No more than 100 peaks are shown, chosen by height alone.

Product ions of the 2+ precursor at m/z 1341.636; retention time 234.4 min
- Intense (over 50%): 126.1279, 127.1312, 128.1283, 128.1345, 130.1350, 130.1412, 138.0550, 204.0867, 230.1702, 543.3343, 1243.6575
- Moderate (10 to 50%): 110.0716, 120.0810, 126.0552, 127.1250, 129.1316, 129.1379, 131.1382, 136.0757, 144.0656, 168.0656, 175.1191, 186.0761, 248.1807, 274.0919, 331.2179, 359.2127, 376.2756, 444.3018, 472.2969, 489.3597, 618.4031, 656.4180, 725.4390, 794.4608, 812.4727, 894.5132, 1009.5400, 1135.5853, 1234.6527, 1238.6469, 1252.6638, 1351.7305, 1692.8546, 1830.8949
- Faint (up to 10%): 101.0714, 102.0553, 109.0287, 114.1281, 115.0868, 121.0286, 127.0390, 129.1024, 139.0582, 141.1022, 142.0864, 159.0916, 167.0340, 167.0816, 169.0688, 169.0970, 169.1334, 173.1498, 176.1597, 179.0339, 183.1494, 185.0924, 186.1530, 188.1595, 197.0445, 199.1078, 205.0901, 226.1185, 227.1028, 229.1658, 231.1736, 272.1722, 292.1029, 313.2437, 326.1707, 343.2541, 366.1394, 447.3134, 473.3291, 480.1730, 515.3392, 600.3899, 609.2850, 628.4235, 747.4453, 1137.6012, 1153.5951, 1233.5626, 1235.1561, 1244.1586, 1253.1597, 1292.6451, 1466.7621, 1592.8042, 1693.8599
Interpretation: [TMT6plex]-ELALS[Phospho]S[Phospho]PEDLTQDFEELK[TMT6plex]
Assignment confidence: very strong
Elemental formula: C106[13C]8H184N22[15N]2O45P2 | Calculated mass: 2681.2532 Da | Bonds covered: 15 of 17 | Protein match: Microtubule-associated protein 1A (Map1a, Q9QYR6) | Taxon: Mus musculus | Precursor neutral mass: 2681.257 Da | Order not shown by the fragments: P7-E8
Ions assigned: 127.1312 reporter ion, 230.1702 intact tag, 128.1283 reporter ion, 130.1350 reporter ion, 130.1412 reporter ion, 126.1279 reporter ion, 543.3343 b(3), 128.1345 reporter ion, 127.1250 reporter ion, 376.2756 y(1), 129.1316 reporter ion, 359.2127 b(1), 131.1382 reporter ion, 472.2969 b(2), 129.1379 reporter ion, 656.4180 b(4), 489.3597 y(2), 894.5132 y(5), 1692.8546 y(12), 618.4031 y(3), 331.2179 a(1), 725.4390 b(5)-H3PO4, 1009.5400 y(6), 1351.7305 y(9), 120.0810 imm. F, 444.3018 a(2), 1238.6469 y(8), 747.4453 y(4), 102.0553 imm. E, 515.3392 a(3), 101.0714 imm. Q, 1137.6012 y(7), 1292.6451 precursor-H3PO4^2+, 1466.7621 y(10), 628.4235 a(4), 1693.8599 y(12) isotope, 231.1736 intact tag isotope, 600.3899 y(3)-H2O, 1233.5626 b(9)-H3PO4

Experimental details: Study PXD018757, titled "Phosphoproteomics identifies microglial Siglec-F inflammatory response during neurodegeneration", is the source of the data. The sample comes from Mus musculus. Experimental condition: method: TMT labelled, phosphopeptide enrichment, LC-MS/MS. Protease: trypsin. Fragmentation mode: HCD.